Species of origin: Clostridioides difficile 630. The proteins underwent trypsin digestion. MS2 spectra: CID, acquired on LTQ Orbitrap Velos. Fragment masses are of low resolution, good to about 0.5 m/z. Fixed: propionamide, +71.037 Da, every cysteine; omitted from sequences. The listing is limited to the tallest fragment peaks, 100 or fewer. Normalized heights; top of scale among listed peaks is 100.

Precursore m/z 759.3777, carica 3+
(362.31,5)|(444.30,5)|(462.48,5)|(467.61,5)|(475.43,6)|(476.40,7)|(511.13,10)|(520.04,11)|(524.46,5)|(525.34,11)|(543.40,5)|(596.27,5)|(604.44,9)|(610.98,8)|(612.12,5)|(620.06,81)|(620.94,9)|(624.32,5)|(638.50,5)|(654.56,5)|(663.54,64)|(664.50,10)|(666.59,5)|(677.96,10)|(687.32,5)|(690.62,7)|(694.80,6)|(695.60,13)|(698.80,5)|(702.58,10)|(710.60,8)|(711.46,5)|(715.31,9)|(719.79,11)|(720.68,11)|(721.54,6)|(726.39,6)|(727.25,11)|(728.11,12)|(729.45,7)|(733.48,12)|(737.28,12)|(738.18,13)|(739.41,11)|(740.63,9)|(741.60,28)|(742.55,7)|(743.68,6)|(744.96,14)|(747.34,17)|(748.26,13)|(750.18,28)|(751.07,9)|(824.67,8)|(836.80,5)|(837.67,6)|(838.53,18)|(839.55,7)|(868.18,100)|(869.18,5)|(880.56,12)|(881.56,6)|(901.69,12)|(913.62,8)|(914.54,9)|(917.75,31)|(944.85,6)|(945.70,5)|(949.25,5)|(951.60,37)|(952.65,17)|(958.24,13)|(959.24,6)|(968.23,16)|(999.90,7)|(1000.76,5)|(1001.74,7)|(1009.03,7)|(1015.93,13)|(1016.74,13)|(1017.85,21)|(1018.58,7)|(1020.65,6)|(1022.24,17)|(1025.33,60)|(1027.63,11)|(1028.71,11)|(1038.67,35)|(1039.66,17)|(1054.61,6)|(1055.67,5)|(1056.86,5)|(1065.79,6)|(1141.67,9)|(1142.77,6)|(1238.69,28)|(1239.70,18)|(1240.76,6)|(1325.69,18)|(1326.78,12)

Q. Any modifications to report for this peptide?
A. Nope.

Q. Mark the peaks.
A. 362.31 [y3 +QSK] | 475.43 [y4 +I] | 604.44 [y5 +E] | 733.48 [y6 +E] | 880.56 [y7 +F] | 1054.61 [y8 +C] | 1141.67 [y9 +S] | 1238.69 [y10 +P] | 620.06 [y10 2+] | 1325.69 [y11 +S] | 663.54 [y11 2+] | 719.79 [y12 2+ +I] | 1017.85 [y18 2+] | 624.32 [b6] | 838.53 [b8 +DV] | 951.60 [b9 +I] | 476.40 [b9 2+] | 1038.67 [b10 +S] | 520.04 [b10 2+] | 901.69 [b16 2+] | 958.24 [b17 2+ +I] | 1022.24 [b18 2+ +Q] | 1020.65 [b10-H2O] | 839.55 [b8 isotope] | 881.56 [y7 isotope] | 952.65 [b9 isotope] | 1039.66 [b10 isotope] | 1055.67 [y8 isotope] | 1142.77 [y9 isotope] | 1239.70 [y10 isotope] | 1326.78 [y11 isotope]

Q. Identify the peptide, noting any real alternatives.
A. NKPVGQDVISPSCFEEIQSK (0.99)

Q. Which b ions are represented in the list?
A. b6, b8, b9, b10, b16, b17 and b18.